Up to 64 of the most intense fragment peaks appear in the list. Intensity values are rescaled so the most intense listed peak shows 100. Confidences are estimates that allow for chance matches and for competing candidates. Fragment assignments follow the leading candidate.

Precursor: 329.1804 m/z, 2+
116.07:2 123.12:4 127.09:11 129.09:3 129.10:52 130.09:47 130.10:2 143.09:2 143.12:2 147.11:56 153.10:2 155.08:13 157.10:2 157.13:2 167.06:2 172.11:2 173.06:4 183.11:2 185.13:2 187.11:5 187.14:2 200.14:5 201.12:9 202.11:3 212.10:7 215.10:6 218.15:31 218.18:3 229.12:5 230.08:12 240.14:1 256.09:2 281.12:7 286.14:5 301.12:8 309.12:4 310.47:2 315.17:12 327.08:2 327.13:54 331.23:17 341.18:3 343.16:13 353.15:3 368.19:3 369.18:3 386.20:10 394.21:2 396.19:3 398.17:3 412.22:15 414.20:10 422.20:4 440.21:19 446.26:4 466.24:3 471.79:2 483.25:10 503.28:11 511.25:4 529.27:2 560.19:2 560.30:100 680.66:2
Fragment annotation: 147.11 y1 +K, 218.15 y2 +A, 331.23 y3 +L, 446.26 y4 +D, 503.28 y5 +G, 560.30 y6 +G, 155.08 b2 +PG, 212.10 b3 +G, 327.13 b4 +D, 440.21 b5 +L, 511.25 b6 +A, 129.10 y1-H2O, 130.09 y1-NH3, 200.14 y2-H2O, 201.12 y2-NH3, 309.12 b4-H2O, 422.20 b5-H2O, 127.09 a2, 412.22 a5, 483.25 a6, 157.13 LA-CO internal, 173.06 GD internal, 185.13 LA internal, 229.12 DL internal, 230.08 GGD internal, 286.14 GDL internal, 343.16 GGDL internal
Top hit: PGGDLAK (0.99)
Elemental formula: C28H48N8O10
Matched intensity: 80%
Cleavages seen: 6 of 6
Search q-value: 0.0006
Precursor neutral mass: 656.346 Da
Cleavage: one end was not made by the enzyme
Stretches of unproven order: none

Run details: Species listed for the study: Homo sapiens and Mus musculus. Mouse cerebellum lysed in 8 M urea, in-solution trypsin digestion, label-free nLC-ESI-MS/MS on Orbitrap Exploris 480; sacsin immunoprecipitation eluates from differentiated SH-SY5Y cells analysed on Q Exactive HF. Experimental condition: strain: C57BL/6; material: cerebellum; genotype: wild type; extract: whole tissue lysate (8 M urea); method: Orbitrap Exploris 480. Digestion of the proteins employed trypsin. MS2 fragmentation method: HCD.